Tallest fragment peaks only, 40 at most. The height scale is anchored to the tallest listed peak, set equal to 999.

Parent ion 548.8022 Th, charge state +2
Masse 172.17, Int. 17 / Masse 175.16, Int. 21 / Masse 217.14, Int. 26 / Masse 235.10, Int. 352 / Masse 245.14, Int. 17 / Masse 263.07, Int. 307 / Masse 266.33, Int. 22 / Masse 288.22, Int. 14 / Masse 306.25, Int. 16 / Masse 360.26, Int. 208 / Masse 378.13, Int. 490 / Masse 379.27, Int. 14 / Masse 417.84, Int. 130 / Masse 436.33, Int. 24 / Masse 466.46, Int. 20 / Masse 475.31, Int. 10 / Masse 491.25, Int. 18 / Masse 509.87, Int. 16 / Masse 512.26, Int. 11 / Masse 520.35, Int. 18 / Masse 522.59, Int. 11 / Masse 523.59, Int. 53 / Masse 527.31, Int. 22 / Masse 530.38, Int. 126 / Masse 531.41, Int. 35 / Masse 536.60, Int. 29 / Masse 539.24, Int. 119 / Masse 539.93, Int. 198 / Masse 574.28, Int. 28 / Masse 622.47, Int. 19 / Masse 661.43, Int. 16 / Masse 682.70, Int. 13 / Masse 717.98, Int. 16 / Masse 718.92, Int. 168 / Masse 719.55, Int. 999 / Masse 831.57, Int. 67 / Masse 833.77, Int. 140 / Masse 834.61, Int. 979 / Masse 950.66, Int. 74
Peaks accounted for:
266.33 y2 +LK[Label:13C(6)]
436.33 y4 +GI
523.59 y5 +S
719.55 y7 +PV
834.61 y8 +D
417.84 y8(2+)
263.07 b2 +DF
378.13 b3 +D
574.28 b5 +PV
831.57 b8 +SGI
235.10 a2
360.26 b3-18 or y7(2+)
539.93 precursor-18(2+)
Candidates:
- DFDPVSGILK[Label:13C(6)]	secure, 99%
Modified residues: a heavy SILAC label on K10; Calculated monoisotopic mass: 1095.5908 Da; Explained intensity: 79%; Bond coverage: 5 of 9; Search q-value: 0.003; Protein match: D-2-hydroxyglutarate--pyruvate transhydrogenase DLD2 (DLD2, P46681); Residues: 160-169; Precursor neutral mass: 1095.590 Da

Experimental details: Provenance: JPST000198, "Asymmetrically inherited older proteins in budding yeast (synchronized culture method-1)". Organism of origin: Saccharomyces cerevisiae. Sample conditions: material: mother cells; treatment: alpha-factor synchronization; time: one cell cycle after G1 release; fraction: fraction 1. Proteins were subjected to digestion with trypsin. Data were collected on LTQ Orbitrap. Low-resolution MS/MS; allow 0.5 m/z on fragment masses.